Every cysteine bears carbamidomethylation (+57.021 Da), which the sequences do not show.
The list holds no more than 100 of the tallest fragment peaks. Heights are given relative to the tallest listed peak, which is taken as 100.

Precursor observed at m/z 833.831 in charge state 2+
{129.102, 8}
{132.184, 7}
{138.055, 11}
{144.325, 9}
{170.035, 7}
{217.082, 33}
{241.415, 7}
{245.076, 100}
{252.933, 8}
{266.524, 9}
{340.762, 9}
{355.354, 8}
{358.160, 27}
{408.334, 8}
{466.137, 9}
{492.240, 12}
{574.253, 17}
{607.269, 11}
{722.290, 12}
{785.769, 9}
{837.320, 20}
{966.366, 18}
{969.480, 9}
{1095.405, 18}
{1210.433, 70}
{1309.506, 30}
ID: DEIVDEEDDDESTR
Certainty: firm, 99%
Theoretical neutral mass: 1665.6489 Da | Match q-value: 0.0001 | Neutral mass: 1665.647 Da | Residues the ladder does not order: D1-E2, E11-R14
Interpreted peaks:
| m/z | ion |
|---|---|
| 217.08 | a2 |
| 245.08 | b2 |
| 358.16 | b3 |
| 492.24 | y4 |
| 607.27 | y5 |
| 722.29 | y6 |
| 837.32 | y7 |
| 966.37 | y8 |
| 1095.41 | y9 |
| 1210.43 | y10 |
| 1309.51 | y11 |

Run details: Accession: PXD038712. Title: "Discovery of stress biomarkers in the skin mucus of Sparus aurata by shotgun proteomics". The analysed material came from Sparus aurata. Sample details: material: skin mucus; treatment: hypoxia. Digested with trypsin. What were the spectra measured on? Q Exactive.